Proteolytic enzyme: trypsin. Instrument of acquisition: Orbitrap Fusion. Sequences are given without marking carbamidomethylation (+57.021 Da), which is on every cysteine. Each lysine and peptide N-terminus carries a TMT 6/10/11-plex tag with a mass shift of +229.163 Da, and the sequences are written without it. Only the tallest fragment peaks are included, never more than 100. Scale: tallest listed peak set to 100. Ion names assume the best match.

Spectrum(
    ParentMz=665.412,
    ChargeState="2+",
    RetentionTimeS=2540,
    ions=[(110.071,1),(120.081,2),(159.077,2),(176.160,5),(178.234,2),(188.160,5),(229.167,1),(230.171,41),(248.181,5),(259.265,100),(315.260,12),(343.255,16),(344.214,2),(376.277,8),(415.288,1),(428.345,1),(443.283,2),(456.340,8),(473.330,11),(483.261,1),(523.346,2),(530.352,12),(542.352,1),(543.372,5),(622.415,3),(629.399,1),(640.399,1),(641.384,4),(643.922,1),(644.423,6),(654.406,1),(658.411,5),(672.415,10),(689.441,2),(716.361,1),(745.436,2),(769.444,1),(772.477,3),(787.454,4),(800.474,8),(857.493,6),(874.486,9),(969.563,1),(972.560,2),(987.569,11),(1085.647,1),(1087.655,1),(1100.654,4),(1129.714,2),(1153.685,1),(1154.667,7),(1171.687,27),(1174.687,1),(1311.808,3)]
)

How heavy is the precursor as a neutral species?
Multiplying (m/z − 1.00728) by 2 gives a neutral mass of 1328.809 Da.

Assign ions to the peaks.
230.171: whole tag
315.260: a(1)
343.255: b(1)
376.277: y(1)
428.345: a(2)
456.340: b(2)
473.330: y(2)
530.352: y(3)
543.372: b(3)
640.399: y(4)-H2O
641.384: y(4)-NH3
644.423: a(4)
654.406: b(4)-H2O
658.411: y(4)
672.415: b(4)
769.444: y(5)-H2O
772.477: a(5)
787.454: y(5)
800.474: b(5)
857.493: b(6)
874.486: y(6)
969.563: y(7)-H2O
987.569: y(7)

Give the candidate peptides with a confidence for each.
ILSEQGPK
Confidence in the match: 0.99

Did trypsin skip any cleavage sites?
There are none.

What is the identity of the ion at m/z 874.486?
At m/z 874.486 the ion is y(6), which denotes the last 6 residues (SEQGPK), charge 1+.

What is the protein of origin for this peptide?
Uncharacterized HTH-type transcriptional regulator YpoP (ypoP, P54182), residues 44 to 51.